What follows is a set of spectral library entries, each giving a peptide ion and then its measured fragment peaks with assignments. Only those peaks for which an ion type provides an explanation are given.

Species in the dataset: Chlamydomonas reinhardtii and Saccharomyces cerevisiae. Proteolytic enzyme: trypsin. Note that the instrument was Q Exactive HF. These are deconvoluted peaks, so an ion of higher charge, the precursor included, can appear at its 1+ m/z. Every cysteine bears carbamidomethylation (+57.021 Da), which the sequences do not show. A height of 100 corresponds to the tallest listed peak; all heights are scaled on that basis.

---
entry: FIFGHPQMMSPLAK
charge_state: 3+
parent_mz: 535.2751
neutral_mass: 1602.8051
mz: [120.081, 1002.511, 233.165, 342.156, 1343.661, 129.103, 428.288, 147.113, 218.150, 130.087, 777.399, 261.160, 1139.571, 195.089, 226.119, 1121.556, 515.324, 183.150, 455.242, 167.094, 905.456, 575.234, 646.361, 201.124, 200.139, 211.146, 357.160, 1456.749]
intensity: [100, 74, 73, 39, 24, 20, 17, 16, 15, 11, 11, 9, 8, 8, 7, 6, 5, 5, 4, 4, 4, 4, 4, 4, 4, 3, 3, 3]
ion: ["immonium F", "y(9)", "a(2)", "FGH internal", "y(12)", "y(1)-H2O", "y(4)", "y(1)", "y(2)", "y(1)-NH3", "y(7)", "b(2)", "y(10)", "GH internal", "PQ internal", "y(10)-H2O", "y(5)", "PL-CO internal", "IFGH internal", "GH-CO internal", "y(8)", "PQMMS internal", "y(6)", "y(2)-NH3", "y(2)-H2O", "PL internal", "PQM internal", "y(13)"]
Certainty: secure